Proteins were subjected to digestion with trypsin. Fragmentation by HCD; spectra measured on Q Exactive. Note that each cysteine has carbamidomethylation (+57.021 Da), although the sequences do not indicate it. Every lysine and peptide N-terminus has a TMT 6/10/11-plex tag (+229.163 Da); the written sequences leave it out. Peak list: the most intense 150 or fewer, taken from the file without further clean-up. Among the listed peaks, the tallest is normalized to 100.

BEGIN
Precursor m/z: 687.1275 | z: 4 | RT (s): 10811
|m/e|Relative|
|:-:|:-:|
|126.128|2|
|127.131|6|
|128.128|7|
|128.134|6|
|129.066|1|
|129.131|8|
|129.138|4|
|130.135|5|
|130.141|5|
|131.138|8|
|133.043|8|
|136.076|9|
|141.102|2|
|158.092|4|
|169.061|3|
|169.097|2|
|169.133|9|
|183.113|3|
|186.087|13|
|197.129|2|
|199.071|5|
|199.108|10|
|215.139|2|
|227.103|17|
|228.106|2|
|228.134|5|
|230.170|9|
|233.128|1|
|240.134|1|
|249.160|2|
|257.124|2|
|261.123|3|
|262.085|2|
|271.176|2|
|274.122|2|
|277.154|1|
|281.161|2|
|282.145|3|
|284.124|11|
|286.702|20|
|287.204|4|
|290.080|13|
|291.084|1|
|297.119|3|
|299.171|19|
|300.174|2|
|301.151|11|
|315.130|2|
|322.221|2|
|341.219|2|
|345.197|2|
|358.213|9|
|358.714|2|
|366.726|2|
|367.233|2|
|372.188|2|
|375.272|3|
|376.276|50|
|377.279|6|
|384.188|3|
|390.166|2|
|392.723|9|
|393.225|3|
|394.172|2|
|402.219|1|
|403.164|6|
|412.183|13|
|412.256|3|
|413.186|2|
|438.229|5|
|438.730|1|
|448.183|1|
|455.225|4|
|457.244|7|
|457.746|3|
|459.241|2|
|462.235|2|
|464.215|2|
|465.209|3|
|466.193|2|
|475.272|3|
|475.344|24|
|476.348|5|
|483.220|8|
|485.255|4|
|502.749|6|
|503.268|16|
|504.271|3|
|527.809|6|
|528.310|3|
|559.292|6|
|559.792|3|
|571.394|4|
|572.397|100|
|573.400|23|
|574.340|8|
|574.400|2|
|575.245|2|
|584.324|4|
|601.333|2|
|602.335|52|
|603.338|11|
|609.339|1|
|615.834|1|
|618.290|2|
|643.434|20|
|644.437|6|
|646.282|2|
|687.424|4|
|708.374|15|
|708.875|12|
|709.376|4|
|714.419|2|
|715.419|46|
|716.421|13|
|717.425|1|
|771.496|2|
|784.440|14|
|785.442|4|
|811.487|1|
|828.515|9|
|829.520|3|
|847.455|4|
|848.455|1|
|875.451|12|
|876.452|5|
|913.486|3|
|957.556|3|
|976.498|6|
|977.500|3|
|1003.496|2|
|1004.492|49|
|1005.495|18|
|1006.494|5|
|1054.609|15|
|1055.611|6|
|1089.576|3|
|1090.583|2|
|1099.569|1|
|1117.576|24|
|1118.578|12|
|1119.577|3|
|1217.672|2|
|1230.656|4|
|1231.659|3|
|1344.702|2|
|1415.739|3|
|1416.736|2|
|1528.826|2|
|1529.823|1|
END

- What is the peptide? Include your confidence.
  * DGTVLCELINALYPEGQAPVK (0.99)

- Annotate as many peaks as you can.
  - 376.276: y1
- 475.344: y2
- 572.397: y3
- 286.702: y3^2
- 643.434: y4
- 322.221: y4^2
- 771.496: y5
- 828.515: y6
- 957.556: y7
- 1054.609: y8
- 527.809: y8^2
- 1217.672: y9
- 609.339: y9^2
- 345.197: b1
- 402.219: b2
- 503.268: b3
- 602.335: b4
- 715.419: b5
- 875.451: b6
- 1004.492: b7
- 1117.576: b8
- 1230.656: b9
- 1344.702: b10
- 1415.739: b11
- 1528.826: b12
- 811.487: y6-17
- 485.255: b3-18
- 584.324: b4-18
- 1099.569: b8-18
- 475.272: a3
- 574.340: a4
- 687.424: a5
- 847.455: a6
- 976.498: a7
- 1089.576: a8
- 141.102: AP-28 internal
- 158.092: NA-28 internal
- 169.097: AP internal
- 169.133: PV-28 internal
- 186.087: NA internal
- 197.129: PV internal
- 199.108: PE-28 internal
- 227.103: PE internal
- 228.134: IN internal
- 233.128: YP-28 internal
- 249.160: LY-28 internal
- 257.124: GQA internal
- 261.123: YP internal
- 262.085: CE-28 internal
- 274.122: LC internal
- 277.154: LY internal
- 284.124: PEG internal
- 290.080: CE internal
- 297.119: EGQ-18 internal
- 299.171: INA internal
- 315.130: EGQ internal
- 341.219: LIN internal
- 390.166: YPE internal
- 403.164: LCE internal
- 412.183: PEGQ internal
- 412.256: LINA internal
- 462.235: NALY internal
- 483.220: PEGQA internal
- 133.043: immonium C(cam)
- 136.076: immonium Y
- 230.170: whole tag
- 126.128: tag reporter
- 127.131: tag reporter
- 128.128: tag reporter
- 128.134: tag reporter
- 129.131: tag reporter
- 129.138: tag reporter
- 130.135: tag reporter
- 130.141: tag reporter
- 131.138: tag reporter
- 228.106: PE internal iso1
- 287.204: y3^2 iso1
- 291.084: CE internal iso1
- 300.174: INA internal iso1
- 377.279: y1 iso1
- 413.186: PEGQ internal iso1
- 476.348: y2 iso1
- 504.271: b3 iso1
- 528.310: y8^2 iso1
- 573.400: y3 iso1
- 574.400: y3 iso2
- 603.338: b4 iso1
- 644.437: y4 iso1
- 716.421: b5 iso1
- 717.425: b5 iso2
- 829.520: y6 iso1
- 848.455: a6 iso1
- 876.452: b6 iso1
- 977.500: a7 iso1
- 1005.495: b7 iso1
- 1006.494: b7 iso2
- 1055.611: y8 iso1
- 1090.583: a8 iso1
- 1118.578: b8 iso1
- 1119.577: b8 iso2
- 1231.659: b9 iso1
- 1416.736: b11 iso1
- 1529.823: b12 iso1

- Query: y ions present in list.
  y1, y2, y3, y4, y5, y6, y7, y8 and y9.